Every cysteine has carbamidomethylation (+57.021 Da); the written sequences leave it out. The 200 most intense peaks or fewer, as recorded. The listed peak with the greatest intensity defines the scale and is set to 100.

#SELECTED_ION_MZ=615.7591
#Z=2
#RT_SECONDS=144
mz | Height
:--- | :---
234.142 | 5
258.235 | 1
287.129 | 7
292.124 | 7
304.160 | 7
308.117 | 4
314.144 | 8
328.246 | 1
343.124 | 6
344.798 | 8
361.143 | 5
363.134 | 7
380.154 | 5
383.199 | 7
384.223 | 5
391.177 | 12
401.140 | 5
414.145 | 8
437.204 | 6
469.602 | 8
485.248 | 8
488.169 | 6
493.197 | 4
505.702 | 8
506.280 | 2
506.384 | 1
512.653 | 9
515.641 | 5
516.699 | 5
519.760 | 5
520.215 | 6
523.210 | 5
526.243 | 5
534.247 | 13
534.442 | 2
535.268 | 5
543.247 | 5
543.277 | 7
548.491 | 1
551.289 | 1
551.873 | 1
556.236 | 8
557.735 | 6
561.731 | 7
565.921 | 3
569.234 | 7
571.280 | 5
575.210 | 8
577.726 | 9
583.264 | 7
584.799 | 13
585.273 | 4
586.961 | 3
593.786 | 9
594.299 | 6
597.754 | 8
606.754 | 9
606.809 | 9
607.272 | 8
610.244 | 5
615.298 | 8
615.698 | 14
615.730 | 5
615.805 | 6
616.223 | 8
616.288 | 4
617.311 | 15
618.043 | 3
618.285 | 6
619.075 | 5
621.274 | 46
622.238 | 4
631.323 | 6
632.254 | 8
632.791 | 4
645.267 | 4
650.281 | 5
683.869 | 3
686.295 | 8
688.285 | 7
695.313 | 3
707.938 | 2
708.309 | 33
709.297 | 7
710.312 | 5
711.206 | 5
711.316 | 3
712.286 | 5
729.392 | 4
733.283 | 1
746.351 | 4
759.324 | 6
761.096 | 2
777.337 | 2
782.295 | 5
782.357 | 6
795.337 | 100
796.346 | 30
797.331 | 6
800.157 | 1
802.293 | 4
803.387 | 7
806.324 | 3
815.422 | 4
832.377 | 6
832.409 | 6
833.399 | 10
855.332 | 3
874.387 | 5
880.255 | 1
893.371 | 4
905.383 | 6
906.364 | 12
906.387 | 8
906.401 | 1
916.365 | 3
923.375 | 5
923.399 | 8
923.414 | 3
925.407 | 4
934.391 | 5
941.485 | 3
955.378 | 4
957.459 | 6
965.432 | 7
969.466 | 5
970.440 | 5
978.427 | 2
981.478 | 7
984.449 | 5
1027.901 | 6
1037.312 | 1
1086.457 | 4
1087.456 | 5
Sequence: GSYQSSSTEER
Estimated confidence: 99%
Competing matches: none close
Molecular formula: C48H75N15O23; Theoretical neutral mass: 1229.5160 Da; Precursor error: -10.0 ppm; Bond coverage: 7 of 10; Neutral mass: 1229.504 Da; Order not fixed by the main ion series: G1-S2, T8-E9, E10-R11
Assigned peaks:
795.34 y7
621.27 y5
708.31 y6
796.35 y7 M+1
534.25 y4
606.75 prec-H2O 2+
906.39 y8-NH3
287.13 y2-NH3
304.16 y2
905.38 y8-H2O
523.21 b5
610.24 b6
308.12 b3
1086.46 y9
923.41 y8
777.34 y7-H2O

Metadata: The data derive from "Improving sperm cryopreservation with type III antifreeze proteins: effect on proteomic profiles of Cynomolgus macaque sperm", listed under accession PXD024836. Sample conditions: organism: Macaca fascicularis; material: sperm. Protease used: trypsin. Source instrument: timsTOF Pro.